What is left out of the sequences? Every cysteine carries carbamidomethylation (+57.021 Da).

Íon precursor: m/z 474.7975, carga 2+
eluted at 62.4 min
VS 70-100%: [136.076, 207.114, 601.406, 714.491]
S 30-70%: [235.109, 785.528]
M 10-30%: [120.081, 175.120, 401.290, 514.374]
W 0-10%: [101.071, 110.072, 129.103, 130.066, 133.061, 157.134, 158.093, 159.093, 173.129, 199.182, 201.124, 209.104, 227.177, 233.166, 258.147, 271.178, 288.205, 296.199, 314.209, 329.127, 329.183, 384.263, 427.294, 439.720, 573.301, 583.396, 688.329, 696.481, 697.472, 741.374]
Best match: YAISLLLR
Estimated confidence: very high
Elemental formula: C45H77N11O11
Precursor error: +0.0 ppm
Share of listed intensity explained: 87%
Bonds covered: 7 of 7
Taxon: Zalophus californianus
Measured neutral mass: 947.580 Da
Cleavage: one end was not made by the enzyme
Fragment ions:
175.120  y(1)
288.205  y(2)
401.290  y(3)
514.374  y(4)
601.406  y(5)
714.491  y(6)
785.528  y(7)
235.109  b(2)
158.093  y(1)-NH3
271.178  y(2)-NH3
384.263  y(3)-NH3
583.396  y(5)-H2O
696.481  y(6)-H2O
697.472  y(6)-NH3
207.114  a(2)
173.129  int IS-CO
199.182  int LL-CO
201.124  int IS
227.177  int LL
296.199  int ISL-H2O
314.209  int ISL
427.294  int ISLL
136.076  imm. Y

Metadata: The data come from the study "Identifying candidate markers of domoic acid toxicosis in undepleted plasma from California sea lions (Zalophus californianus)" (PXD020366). The sample under study is from Zalophus californianus. Sample conditions: material: plasma, undepleted. Protease for the digest: trypsin. Instrument: Orbitrap Fusion Lumos.